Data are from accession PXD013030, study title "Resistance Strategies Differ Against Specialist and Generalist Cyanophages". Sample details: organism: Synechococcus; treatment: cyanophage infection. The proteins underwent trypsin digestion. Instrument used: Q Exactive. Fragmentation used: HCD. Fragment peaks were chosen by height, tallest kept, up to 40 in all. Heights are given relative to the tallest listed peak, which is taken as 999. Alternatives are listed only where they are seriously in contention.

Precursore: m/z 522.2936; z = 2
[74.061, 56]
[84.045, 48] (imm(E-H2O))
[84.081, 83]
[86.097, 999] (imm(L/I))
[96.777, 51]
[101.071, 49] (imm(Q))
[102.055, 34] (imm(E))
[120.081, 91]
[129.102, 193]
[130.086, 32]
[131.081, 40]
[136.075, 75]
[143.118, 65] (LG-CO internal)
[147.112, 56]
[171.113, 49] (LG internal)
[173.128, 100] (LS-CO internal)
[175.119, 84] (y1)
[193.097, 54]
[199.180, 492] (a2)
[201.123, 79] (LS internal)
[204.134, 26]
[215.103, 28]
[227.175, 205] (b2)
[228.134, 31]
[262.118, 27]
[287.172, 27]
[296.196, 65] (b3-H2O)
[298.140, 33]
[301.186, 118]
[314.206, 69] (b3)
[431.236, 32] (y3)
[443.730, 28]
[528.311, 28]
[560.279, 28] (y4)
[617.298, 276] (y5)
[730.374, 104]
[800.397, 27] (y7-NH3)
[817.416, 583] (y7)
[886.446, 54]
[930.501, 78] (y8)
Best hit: ILSLGEQQR (99%)
Formula: C44H78N14O15 | Calculated mass: 1042.5771 Da | Explained intensity: 73% | Bonds covered: 7 of 8 | Measured neutral mass: 1042.573 Da | Order not fixed by the main ion series: none